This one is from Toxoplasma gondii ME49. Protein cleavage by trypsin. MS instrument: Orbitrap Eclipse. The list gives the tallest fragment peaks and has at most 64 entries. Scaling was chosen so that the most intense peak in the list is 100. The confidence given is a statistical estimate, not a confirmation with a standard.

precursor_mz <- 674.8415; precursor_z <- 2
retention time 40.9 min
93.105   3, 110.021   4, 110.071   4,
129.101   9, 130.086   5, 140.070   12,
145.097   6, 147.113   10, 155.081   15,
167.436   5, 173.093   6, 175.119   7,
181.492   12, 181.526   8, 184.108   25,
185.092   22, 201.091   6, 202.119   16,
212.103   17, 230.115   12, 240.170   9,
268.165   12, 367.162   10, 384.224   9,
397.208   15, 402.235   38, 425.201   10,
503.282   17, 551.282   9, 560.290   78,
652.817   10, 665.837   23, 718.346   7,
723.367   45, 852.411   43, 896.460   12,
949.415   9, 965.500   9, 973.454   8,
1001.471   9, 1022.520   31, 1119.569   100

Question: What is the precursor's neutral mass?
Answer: 1347.668 Da. Working: subtract the proton mass 1.00728 from the m/z, then multiply by 2.

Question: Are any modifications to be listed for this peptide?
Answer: Nope.

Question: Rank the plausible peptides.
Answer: QTPGLEGYTPSAK [99%]

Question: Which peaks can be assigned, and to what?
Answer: 1119.57 (y11), 560.29 (y11²⁺), 723.37 (y7), 852.41 (y8), 402.24 (y4), 1022.52 (y10), 665.84 (precursor-H2O²⁺), 185.09 (internal PS), 212.10 (b2-H2O), 503.28 (y5), 202.12 (a2), 397.21 (internal PGLE), 155.08 (internal PG), 230.12 (b2), 268.17 (internal PGL), 367.16 (b4-NH3), 147.11 (y1), 965.50 (y9), 129.10 (y1-H2O), 551.28 (y11-H2O²⁺), 384.22 (y4-H2O), 130.09 (y1-NH3)

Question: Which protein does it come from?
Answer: Omega secalin, putative (TGME49_231960, S8EZU9), residues 1811 to 1823.

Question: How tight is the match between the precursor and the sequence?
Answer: The error is +1.0 ppm relative to the theoretical m/z of 674.8408.

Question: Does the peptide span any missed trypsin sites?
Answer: No.

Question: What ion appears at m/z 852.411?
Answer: For m/z 852.411, the assignment is y8: the last 8 residues (EGYTPSAK), charge 1+.